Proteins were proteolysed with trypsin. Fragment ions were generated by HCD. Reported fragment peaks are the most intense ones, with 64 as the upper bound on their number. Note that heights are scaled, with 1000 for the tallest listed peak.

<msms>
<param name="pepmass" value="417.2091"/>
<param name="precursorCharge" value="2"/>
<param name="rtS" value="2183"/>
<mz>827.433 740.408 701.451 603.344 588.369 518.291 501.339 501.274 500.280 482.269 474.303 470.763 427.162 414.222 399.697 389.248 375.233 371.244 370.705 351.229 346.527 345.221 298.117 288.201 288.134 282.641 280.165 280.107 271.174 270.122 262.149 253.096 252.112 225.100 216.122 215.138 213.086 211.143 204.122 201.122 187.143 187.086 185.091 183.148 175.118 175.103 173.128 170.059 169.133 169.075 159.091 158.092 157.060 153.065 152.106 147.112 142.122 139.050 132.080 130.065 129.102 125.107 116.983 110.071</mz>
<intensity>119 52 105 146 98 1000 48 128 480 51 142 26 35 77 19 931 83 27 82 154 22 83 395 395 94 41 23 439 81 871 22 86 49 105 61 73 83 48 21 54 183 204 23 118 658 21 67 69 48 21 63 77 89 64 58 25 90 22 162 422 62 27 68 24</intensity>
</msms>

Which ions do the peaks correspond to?
175.118 -> y1 +R, 288.201 -> y2 +I, 389.248 -> y3 +T, 518.291 -> y4 +E, 158.092 -> y1-NH3, 271.174 -> y2-NH3, 371.244 -> y3-H2O, 500.280 -> y4-H2O, 501.274 -> y4-NH3, 298.117 -> b2-H2O, 427.162 -> b3-H2O, 288.134 -> a2, 187.143 -> int TI-CO, 215.138 -> int TI, 159.091 -> immonium W

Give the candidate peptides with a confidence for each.
1. EWETIR (fairly confident)